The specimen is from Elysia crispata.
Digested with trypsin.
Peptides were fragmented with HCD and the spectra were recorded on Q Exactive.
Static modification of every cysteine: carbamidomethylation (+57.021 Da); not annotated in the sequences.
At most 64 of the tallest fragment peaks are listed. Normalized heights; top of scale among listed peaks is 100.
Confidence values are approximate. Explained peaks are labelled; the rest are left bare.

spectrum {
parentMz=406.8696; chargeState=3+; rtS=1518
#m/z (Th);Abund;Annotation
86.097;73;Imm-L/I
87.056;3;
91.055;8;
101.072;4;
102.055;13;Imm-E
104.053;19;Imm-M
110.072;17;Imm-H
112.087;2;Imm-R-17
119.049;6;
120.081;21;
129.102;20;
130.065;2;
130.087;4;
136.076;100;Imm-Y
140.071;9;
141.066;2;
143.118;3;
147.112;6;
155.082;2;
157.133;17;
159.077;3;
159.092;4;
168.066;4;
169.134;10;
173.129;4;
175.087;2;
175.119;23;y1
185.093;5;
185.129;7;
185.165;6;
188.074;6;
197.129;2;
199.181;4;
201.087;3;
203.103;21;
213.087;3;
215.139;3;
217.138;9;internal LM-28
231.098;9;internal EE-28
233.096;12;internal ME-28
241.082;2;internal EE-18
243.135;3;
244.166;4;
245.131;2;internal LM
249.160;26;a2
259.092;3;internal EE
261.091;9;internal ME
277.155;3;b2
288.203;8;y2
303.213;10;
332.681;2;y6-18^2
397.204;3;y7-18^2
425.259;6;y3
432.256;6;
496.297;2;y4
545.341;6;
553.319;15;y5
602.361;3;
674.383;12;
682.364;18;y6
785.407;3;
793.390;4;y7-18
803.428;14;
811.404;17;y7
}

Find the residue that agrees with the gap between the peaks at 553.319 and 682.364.
The gap amounts to 129.045; the matching residue is glutamate (E) at residue mass 129.043.

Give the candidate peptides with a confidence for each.
- YLMEEGAHIR | 99%

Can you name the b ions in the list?
b2.

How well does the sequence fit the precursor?
The theoretical m/z is 406.8694, which gives an error of +0.6 ppm.